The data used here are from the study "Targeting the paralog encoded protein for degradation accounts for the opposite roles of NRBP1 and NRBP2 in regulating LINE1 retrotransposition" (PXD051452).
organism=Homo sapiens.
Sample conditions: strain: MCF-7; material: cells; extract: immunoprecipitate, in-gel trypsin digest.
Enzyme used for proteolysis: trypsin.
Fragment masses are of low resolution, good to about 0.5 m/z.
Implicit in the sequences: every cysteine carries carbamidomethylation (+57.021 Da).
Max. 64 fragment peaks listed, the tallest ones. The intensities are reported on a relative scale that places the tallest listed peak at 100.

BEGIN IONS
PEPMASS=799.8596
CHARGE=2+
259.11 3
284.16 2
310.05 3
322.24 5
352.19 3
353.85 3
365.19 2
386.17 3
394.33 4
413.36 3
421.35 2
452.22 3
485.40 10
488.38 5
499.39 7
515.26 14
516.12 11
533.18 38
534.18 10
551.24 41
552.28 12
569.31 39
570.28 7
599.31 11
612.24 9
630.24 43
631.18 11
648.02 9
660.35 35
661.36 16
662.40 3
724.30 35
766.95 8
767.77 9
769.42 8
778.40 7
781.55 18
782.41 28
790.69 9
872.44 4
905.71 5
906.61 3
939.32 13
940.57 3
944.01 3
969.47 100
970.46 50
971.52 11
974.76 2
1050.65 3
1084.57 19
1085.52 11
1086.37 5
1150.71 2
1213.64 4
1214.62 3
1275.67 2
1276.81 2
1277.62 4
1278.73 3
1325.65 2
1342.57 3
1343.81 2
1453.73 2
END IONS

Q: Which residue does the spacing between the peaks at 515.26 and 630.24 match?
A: The gap equals 114.98 and corresponds to aspartate (D), which has a residue mass of 115.03.

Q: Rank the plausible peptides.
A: GAQEEDPPDPQLM(+15.99)R
Confidence: 99%

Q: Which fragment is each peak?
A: 322.24 [y2]; 660.35 [y5]; 872.44 [y7]; 969.47 [y8]; 485.40 [y8^2+]; 1084.57 [y9]; 1213.64 [y10]; 1342.57 [y11]; 386.17 [b4]; 515.26 [b5]; 630.24 [b6]; 939.32 [b9]; 1277.62 [b12]; 1325.65 [y11-NH3]; 612.24 [b6-H2O]; 790.69 [precursor-H2O^2+]; 631.18 [b6 M+1]; 661.36 [y5 M+1]; 970.46 [y8 M+1]; 1085.52 [y9 M+1]; 1214.62 [y10 M+1]; 1278.73 [b12 M+1]